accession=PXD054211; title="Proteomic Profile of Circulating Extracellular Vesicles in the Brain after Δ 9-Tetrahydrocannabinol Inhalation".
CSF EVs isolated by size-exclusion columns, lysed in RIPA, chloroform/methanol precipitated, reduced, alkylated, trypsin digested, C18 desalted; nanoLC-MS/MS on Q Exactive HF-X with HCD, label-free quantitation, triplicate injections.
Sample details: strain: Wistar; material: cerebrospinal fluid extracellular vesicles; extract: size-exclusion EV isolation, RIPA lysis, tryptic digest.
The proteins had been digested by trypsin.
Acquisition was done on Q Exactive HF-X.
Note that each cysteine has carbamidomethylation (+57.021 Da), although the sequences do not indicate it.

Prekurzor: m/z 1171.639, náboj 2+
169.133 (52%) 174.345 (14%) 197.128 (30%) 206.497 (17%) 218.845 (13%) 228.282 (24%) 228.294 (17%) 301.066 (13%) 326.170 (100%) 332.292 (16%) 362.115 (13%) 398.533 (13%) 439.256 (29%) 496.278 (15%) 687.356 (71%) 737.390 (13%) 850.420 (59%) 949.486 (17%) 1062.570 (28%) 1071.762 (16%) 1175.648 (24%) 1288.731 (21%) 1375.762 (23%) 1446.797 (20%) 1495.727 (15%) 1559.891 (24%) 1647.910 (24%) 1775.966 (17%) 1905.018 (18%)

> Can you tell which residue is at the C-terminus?
Arginine, i.e. R.

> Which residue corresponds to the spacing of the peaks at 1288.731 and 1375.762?
A difference of 87.031 is observed; it matches serine (S), residue mass 87.032.

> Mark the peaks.
  687.356 y(5)
  850.420 y(6) +Y
  949.486 y(7) +V
  1062.570 y(8) +I
  1175.648 y(9) +L
  1288.731 y(10) +L
  1375.762 y(11) +S
  1446.797 y(12) +A
  1559.891 y(13) +L
  1775.966 y(15) +ES
  197.128 b(2) +PV
  326.170 b(3) +E
  439.256 b(4) +I
  496.278 b(5) +G
  169.133 a(2)

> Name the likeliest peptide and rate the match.
PVEIGAESLASLLIVYPWTQR - 99%

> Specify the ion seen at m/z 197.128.
For m/z 197.128, the assignment is b(2): the first 2 residues (PV), charge 1+.

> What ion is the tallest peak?
m/z 326.170 represents b(3), namely the first 3 residues (PVE), charge 1+.